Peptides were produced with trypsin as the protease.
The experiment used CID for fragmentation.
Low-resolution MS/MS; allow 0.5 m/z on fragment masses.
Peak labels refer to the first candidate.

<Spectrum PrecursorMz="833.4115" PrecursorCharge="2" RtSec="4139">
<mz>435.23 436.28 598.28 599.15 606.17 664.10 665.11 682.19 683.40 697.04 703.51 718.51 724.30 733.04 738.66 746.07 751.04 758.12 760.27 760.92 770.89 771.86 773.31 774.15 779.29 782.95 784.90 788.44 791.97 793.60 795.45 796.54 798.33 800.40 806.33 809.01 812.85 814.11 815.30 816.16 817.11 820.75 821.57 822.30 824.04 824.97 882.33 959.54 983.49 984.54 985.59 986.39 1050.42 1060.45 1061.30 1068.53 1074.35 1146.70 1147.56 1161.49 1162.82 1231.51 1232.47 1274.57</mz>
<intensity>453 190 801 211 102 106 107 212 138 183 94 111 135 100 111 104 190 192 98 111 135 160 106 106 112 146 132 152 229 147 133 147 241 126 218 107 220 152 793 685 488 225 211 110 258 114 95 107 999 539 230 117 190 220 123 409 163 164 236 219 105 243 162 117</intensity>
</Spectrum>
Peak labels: 435.23 -> y3, 598.28 -> y4, 959.54 -> y7, 1060.45 -> y8, 1161.49 -> y9, 1274.57 -> y10, 606.17 -> b5, 822.30 -> b7, 1068.53 -> b9, 1231.51 -> b10, 1050.42 -> b9-H2O, 599.15 -> y4 isotope, 1061.30 -> y8 isotope, 1232.47 -> b10 isotope
Best hit: YVELTTDFVYPYR - confident, 99%
Chemical formula: C80H112N16O23 | Theoretical neutral mass: 1664.8086 Da | Error: -0.1 ppm | Explained intensity: 25% | Residues the ladder does not order: Y1-E3, F8-V9, P11-R13